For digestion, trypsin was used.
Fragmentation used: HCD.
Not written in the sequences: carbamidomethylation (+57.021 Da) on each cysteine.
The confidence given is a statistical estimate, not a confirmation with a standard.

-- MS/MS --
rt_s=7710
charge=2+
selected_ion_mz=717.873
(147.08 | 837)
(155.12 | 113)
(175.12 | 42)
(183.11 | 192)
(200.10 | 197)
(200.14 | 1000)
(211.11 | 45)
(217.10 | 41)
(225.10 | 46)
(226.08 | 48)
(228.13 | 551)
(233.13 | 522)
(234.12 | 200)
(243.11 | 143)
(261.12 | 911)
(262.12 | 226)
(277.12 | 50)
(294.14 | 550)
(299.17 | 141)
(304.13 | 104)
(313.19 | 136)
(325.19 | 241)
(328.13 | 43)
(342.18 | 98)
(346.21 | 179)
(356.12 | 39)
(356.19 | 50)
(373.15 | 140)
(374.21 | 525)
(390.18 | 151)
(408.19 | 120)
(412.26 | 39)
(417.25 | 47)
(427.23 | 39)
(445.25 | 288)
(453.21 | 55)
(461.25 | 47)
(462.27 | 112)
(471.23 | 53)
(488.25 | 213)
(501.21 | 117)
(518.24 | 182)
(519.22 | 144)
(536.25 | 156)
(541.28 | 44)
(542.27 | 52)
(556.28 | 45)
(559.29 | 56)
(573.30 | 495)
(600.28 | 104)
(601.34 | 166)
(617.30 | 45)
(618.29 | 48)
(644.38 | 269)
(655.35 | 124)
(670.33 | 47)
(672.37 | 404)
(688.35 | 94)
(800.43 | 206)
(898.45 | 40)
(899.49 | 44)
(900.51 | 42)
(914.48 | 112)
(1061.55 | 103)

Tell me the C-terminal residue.
Residue: glutamine (Q).

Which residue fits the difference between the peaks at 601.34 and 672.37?
The gap amounts to 71.03; the matching residue is alanine (A) at residue mass 71.04.

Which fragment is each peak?
  147.08 y1
  200.10 int AQ
  200.14 a2
  211.11 b2-NH3
  228.13 b2
  233.13 int PY-CO
  234.12 int NF-CO
  243.11 int QN
  261.12 int PY
  262.12 int NF
  277.12 y2-NH3
  294.14 y2
  299.17 int AQV
  313.19 int IAQ
  325.19 b3
  342.18 int VQN
  356.19 int QVQ
  374.21 int LPY
  390.18 y3-H2O
  408.19 y3
  412.26 int IAQV
  427.23 int AQVQ
  445.25 int PYIA
  471.23 b4-NH3
  488.25 b4
  518.24 y4-H2O
  519.22 y4-NH3
  536.25 y4
  573.30 int PYIAQ
  601.34 b5
  618.29 y5-NH3
  644.38 a6
  655.35 b6-NH3
  672.37 b6
  800.43 b7
  899.49 b8

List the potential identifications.
NLPYIAQVQNFQ
How sure: near certain, 99%
Competing matches: none

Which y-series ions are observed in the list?
y1, y2, y3 and y4.

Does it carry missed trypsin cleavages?
Count: 0.

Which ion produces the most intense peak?
That's a2 at m/z 200.14, in other words the first 2 residues (NL), charge 1+, minus CO.

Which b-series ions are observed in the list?
b2, b3, b4, b5, b6, b7 and b8.